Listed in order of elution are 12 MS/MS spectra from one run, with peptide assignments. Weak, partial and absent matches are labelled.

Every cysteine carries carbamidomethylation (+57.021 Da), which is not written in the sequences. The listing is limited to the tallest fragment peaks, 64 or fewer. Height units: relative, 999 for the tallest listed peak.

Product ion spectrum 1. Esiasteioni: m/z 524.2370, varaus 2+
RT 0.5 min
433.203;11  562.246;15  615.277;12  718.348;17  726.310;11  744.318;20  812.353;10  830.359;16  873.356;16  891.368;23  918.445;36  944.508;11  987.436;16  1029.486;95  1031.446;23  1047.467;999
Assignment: EAEREEER [fairly high]
Elemental formula: C40H66N14O19 | Bond coverage: 6 of 7 | Neutral mass: 1046.459 Da
Identified fragments:
prec: 1047.467
y7: 918.445
b6: 744.318
y5: 718.348
b7: 873.356
y6-NH3: 830.359
y4: 562.246
b5: 615.277
b6-H2O: 726.310
y3: 433.203

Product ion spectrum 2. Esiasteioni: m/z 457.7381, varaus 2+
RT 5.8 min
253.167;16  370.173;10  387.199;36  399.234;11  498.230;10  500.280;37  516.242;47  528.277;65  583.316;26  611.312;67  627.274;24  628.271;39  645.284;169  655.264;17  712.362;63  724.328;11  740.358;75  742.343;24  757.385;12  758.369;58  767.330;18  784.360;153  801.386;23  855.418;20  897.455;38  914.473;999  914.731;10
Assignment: LREET(-h2o)ER [medium] / LREETE(-h2o)R [very low]
These differ only in where the modification sits.
Neutral mass: 913.462 Da
Identified fragments (best match):
prec: 914.473
y5: 645.284
y6-NH3: 784.360
b6: 740.358
b5: 611.312
b4: 528.277
a6: 712.362
y4: 516.242
a4: 500.280
y3: 387.199
a5: 583.316
y5-H2O: 627.274
y6: 801.386
b2-NH3: 253.167
b3: 399.234
y4-H2O: 498.230
y3-NH3: 370.173

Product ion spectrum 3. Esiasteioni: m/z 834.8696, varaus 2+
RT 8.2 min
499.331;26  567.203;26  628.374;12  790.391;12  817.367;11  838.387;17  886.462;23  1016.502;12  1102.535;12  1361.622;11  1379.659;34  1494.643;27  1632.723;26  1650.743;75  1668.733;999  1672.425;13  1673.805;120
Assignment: SSDW(kyn)SSEEEEPVRK [low]
Neutral mass: 1667.725 Da
Identified fragments:
prec: 1668.733
y11: 1379.659
y12: 1494.643
y4: 499.331
b5: 567.203
y7: 886.462
y5: 628.374
y9: 1102.535
y11-H2O: 1361.622

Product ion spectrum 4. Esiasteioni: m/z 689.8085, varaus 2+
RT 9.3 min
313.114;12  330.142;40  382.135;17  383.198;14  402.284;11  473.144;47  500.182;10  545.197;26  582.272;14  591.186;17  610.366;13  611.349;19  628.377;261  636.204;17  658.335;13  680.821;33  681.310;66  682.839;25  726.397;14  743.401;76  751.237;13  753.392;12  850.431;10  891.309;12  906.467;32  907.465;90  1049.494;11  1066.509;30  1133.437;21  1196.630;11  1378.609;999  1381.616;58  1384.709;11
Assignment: ES(-h2o)NCYDPERVK [low] / E(-h2o)SNCYDPERVK [very low]
These differ only in where the modification sits.
Neutral mass: 1377.602 Da
Identified fragments (best match):
prec: 1378.609
y5: 628.377
y6: 743.401
b4: 473.144
y7: 906.467
y8: 1066.509
b9: 1133.437
y5-NH3: 611.349
b5: 636.204
y9-NH3^2: 582.272
b6: 751.237
y5-H2O: 610.366
b3: 313.114
y3: 402.284

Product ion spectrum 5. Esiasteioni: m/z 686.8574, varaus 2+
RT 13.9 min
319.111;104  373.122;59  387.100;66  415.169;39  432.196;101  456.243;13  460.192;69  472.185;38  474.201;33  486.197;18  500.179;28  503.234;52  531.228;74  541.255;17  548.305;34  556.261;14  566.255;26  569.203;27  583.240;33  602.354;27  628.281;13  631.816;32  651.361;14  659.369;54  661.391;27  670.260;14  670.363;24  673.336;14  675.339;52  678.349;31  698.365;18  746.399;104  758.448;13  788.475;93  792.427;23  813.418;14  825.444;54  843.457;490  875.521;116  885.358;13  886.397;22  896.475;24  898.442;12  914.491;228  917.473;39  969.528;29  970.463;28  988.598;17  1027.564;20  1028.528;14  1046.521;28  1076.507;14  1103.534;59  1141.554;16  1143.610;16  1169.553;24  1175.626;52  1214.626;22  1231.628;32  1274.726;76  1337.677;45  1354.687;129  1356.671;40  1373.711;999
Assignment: (fo)-IKGEELSEANVR [low]
Neutral mass: 1371.700 Da
Identified fragments:
y10: 1103.534
y6: 675.339
y8: 917.473
y11: 1231.628
prec-NH3^2: 678.349
y9: 1046.521
b6: 698.365
b10-H2O^2: 541.255
b4: 456.243

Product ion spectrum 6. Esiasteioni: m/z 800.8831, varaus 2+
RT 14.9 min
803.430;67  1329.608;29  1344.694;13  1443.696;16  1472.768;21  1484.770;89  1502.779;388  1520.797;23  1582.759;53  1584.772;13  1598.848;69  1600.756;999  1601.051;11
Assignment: SALS(ph)SSLRDLSEAGK [very low] / SALSSS(ph)LRDLSEAGK [very low] / SALSSSLRDLS(ph)EAGK [very low] / SALSS(ph)SLRDLSEAGK [very low]
These differ only in where the modification sits.
Neutral mass: 1599.752 Da
Identified fragments (best match):
prec: 1600.756
y12: 1329.608
y13-H3PO4: 1344.694

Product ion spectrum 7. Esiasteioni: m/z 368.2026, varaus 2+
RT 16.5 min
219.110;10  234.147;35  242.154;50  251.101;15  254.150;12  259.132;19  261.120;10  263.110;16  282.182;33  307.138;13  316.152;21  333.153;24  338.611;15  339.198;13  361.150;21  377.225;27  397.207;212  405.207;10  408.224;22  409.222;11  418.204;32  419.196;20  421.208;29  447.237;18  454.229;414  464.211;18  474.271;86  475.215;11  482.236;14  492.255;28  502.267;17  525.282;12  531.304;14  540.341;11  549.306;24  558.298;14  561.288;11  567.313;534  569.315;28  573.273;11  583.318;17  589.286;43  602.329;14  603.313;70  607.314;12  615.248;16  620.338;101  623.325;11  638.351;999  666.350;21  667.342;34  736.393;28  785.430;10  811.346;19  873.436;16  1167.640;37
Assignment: PALGYSK [high]
Elemental formula: C34H54N8O10 | Bond coverage: 5 of 6 | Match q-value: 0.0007 | Neutral mass: 734.391 Da | Termini: one end was not made by the enzyme
Identified fragments:
y6: 638.351
y5: 567.313
y4: 454.229
y3: 397.207
y6-H2O: 620.338
a5: 474.271
y2: 234.147
b3: 282.182
internal LGYS: 421.208
y5-H2O: 549.306
b5: 502.267
internal YS: 251.101
b4: 339.198

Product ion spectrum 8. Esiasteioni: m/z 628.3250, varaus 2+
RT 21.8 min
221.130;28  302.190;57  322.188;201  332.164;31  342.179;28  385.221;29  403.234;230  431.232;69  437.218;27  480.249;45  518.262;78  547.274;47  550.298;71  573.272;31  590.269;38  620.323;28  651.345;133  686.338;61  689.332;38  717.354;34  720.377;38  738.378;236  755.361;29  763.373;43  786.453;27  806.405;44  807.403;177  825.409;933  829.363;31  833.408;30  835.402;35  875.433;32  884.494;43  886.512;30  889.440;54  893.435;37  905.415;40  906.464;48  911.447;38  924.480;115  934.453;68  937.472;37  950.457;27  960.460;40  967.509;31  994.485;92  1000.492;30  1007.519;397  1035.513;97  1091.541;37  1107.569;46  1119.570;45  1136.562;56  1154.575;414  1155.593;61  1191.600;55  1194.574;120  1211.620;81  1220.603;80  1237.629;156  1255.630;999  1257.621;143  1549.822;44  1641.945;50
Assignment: TFT(-h2o)VSSTLDFR [fairly high]
Elemental formula: C57H86N14O18 | Bond coverage: 9 of 10 | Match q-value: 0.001 | Neutral mass: 1254.635 Da
Identified fragments:
prec: 1255.630
y7: 825.409
y10: 1154.575
y9: 1007.519
y6: 738.378
a4: 403.234
y2: 322.188
y7-H2O: 807.403
y5: 651.345
y8: 924.480
b5: 518.262
y4: 550.298
b4: 431.232
b9: 934.453
y10-H2O: 1136.562
y8-H2O: 906.464
y6-H2O: 720.377
b3: 332.164
a2: 221.130
y3: 437.218

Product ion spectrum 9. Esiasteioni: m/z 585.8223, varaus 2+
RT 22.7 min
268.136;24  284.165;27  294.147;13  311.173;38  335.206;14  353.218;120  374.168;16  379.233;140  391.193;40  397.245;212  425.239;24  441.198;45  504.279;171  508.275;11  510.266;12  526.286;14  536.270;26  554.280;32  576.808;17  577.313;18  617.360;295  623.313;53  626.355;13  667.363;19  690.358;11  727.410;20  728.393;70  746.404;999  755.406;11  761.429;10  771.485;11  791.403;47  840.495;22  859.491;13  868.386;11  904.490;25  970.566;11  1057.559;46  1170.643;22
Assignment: ID(-h2o)TIEIITDR [low] / IDT(-h2o)IEIITDR [low]
These differ only in where the modification sits.
Neutral mass: 1169.630 Da
Identified fragments (best match):
y6: 746.404
y5: 617.360
a4: 397.245
y4: 504.279
y6-H2O: 728.393
y9: 1057.559
internal D(-h2o)TIE: 441.198
y3: 391.193
b5: 554.280
a3: 284.165
b5-H2O: 536.270
b4: 425.239
prec: 1170.643
b6: 667.363
prec-NH3^2: 577.313
prec-H2O^2: 576.808
y3-NH3: 374.168
a5: 526.286
y7: 859.491
b3-H2O: 294.147

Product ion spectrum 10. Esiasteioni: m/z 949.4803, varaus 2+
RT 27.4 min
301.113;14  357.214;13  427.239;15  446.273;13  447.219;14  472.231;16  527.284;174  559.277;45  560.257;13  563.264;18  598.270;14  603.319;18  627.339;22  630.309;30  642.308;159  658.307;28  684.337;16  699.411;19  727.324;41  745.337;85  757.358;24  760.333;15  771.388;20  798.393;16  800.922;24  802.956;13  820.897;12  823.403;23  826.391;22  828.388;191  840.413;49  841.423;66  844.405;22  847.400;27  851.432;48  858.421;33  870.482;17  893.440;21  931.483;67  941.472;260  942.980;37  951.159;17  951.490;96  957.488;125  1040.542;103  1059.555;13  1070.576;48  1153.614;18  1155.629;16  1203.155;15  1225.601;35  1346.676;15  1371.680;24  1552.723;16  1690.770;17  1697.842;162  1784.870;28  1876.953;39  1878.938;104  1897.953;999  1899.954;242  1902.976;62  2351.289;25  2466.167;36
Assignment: ISVGSDADLVIWDPD(-h2o)SVK [low] / ISVGSDADLVIWDPDS(-h2o)VK [very low]
These differ only in where the modification sits.
Neutral mass: 1896.946 Da
Identified fragments (best match):
prec: 1897.953
y8: 941.472
y7: 828.388
y5: 527.284
y16: 1697.842
y6: 642.308
b10: 957.488
y9: 1040.542
b8: 745.337
b9-H2O: 840.413
b11: 1070.576
b6: 559.277
b8-H2O: 727.324
b9: 858.421
b7: 630.309
y17: 1784.870
b13: 1371.680
y10: 1153.614
b4: 357.214

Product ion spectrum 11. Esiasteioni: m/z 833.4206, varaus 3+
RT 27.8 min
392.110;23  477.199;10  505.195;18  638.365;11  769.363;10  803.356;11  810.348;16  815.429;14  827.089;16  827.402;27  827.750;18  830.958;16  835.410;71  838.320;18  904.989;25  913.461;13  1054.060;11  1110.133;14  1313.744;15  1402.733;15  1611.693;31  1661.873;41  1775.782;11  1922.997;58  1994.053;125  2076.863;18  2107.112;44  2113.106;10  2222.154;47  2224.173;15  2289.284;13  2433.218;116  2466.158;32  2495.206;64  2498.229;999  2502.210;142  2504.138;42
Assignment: M(ox)EDIADFPVRPSDVW(kyn)IVTYPK [very low]
Neutral mass: 2497.240 Da
Identified fragments:
prec: 2498.229
y17: 1994.053
y16: 1922.997
y19: 2222.154
y18: 2107.112
prec-H2O^3: 827.402
b3: 392.110
prec-NH3^3: 827.750
b7: 838.320
b4: 505.195
y14^2: 830.958
y18^2: 1054.060
a4: 477.199

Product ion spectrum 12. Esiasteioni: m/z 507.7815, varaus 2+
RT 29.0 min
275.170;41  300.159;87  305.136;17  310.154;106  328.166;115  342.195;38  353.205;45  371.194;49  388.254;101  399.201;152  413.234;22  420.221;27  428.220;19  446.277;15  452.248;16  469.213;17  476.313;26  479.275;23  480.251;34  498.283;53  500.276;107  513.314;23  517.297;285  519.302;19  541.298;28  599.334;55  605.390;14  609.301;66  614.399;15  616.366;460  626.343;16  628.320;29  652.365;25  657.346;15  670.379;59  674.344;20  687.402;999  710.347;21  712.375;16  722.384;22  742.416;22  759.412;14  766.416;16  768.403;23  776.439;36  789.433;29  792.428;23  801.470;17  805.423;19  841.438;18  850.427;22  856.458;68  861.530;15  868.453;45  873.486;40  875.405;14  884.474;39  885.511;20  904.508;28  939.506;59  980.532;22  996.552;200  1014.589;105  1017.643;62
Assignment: (fo)-LWAVELQK [medium]
Neutral mass: 1013.548 Da
Identified fragments:
y6: 687.402
y5: 616.366
y4: 517.297
b3: 399.201
b2: 328.166
y4-NH3: 500.276
b2-H2O: 310.154
y3: 388.254
y7-NH3: 856.458
b5-H2O: 609.301
y6-NH3: 670.379
y5-NH3: 599.334
internal ELQ: 371.194
b7: 868.453
y2: 275.170
y7: 873.486
b6-H2O: 722.384

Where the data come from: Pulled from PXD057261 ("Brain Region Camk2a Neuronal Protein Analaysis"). Sampled organism(s): Mus musculus. Conditions of this sample: extract: BONCAT-labelled protein enrichment (DBCO beads). The protease used was trypsin. Run on timsTOF Pro.